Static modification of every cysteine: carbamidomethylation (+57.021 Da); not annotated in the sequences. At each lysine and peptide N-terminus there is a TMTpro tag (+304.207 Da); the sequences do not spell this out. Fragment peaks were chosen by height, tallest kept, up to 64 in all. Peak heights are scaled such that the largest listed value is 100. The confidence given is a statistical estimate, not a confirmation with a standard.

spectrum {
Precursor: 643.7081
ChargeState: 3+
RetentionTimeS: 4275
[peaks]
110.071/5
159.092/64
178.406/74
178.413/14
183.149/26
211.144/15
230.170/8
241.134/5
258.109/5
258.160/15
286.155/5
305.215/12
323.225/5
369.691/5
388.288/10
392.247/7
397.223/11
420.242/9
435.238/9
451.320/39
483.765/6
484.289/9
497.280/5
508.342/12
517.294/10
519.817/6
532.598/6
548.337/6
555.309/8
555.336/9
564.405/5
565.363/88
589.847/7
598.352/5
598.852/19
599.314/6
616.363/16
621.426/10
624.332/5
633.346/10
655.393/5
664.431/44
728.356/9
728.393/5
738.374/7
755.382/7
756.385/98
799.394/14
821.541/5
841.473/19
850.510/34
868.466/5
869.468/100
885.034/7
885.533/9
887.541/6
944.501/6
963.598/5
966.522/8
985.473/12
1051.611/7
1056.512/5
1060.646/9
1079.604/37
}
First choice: SYSNLPIWVNK
Confidence: 99%
Theoretical neutral mass: 1928.1017 Da; Explained intensity: 64%; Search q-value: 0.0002; Protein match: Cytoplasmic dynein 1 heavy chain 1 (DYNC1H1, Q14204); Protein positions: 892-902; Precursor neutral mass: 1928.102 Da; Residues the ladder does not order: S3-N4
Interpreted peaks: 159.09 -> W immonium; 183.15 -> internal LP-CO; 211.14 -> internal LP; 258.16 -> internal WV-CO; 286.16 -> internal WV; 305.22 -> whole tag; 392.25 -> b1; 397.22 -> internal PIW; 451.32 -> y1; 548.34 -> y2-NH3; 555.31 -> b2; 565.36 -> y2; 624.33 -> b3-H2O; 664.43 -> y3; 728.39 -> a4; 738.37 -> b4-H2O; 756.39 -> b4; 841.47 -> a5; 850.51 -> y4; 869.47 -> b5; 963.60 -> y5; 966.52 -> b6; 1051.61 -> a7; 1060.65 -> y6; 1079.60 -> b7

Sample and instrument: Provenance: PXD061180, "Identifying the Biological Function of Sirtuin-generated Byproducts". Origin (species): Homo sapiens. Conditions of this sample: strain: HCT116; material: cell lysate; extract: soluble fraction after 48-58 °C heat gradient; multiplexed treatments: water control, O-acetyl-ADP-ribose, ADP-ribose, nicotinamide, NAD, AMP (1 mM each). Digestion protease: trypsin. Acquisition details: instrument Orbitrap Fusion Lumos, fragmentation HCD.